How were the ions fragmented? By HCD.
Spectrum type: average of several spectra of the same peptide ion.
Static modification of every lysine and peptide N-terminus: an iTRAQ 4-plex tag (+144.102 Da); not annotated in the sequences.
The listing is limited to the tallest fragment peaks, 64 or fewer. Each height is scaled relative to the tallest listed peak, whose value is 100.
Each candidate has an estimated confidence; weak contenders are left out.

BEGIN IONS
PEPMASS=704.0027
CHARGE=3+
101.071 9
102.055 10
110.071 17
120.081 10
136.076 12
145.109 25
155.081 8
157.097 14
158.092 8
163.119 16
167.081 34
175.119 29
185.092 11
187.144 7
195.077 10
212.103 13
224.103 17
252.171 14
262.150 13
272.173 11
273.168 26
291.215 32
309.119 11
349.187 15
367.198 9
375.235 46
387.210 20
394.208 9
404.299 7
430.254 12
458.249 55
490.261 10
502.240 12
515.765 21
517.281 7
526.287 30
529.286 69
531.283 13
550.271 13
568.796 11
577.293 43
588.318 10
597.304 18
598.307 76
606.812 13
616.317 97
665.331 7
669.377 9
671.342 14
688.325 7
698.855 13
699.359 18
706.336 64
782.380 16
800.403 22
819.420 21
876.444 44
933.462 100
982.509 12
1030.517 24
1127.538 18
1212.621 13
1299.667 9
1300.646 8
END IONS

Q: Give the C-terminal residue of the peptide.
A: Arginine (R).

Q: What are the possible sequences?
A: QNAASPSLS(ph)PGGLESDLSR - very strong, 99%

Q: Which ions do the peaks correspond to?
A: y9 = 933.462, b5 = 616.317, b5-H2O = 598.307, b4 = 529.286, y6 = 706.336, b3 = 458.249, y3 = 375.235, y8 = 876.444, y5 = 577.293, SP-H2O internal = 167.081, y1 = 175.119, b1 = 273.168, tag ion = 145.109, y10 = 1030.517, b7 = 800.403, y10(2+) = 515.765, y7 = 819.420, b2 = 387.210, y14-H3PO4(2+)+i = 699.359, p-H3PO4(3+) = 671.342, SP-CO internal = 157.097, y12-H3PO4 = 1212.621, PGG internal = 212.103, y2 = 262.150, y14-H3PO4(2+) = 698.855, y12-H3PO4(2+) = 606.812, y11-H3PO4(2+) = 550.271, b9-H3PO4 = 982.509, a3 = 430.254, SP internal = 185.092, a5 = 588.318, immonium E = 102.055, y4 = 490.261, immonium Q = 101.071, PG internal = 155.081, y1-NH3 = 158.092, y6-H2O = 688.325

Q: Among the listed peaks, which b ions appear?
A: b1, b2, b3, b4, b5 and b7.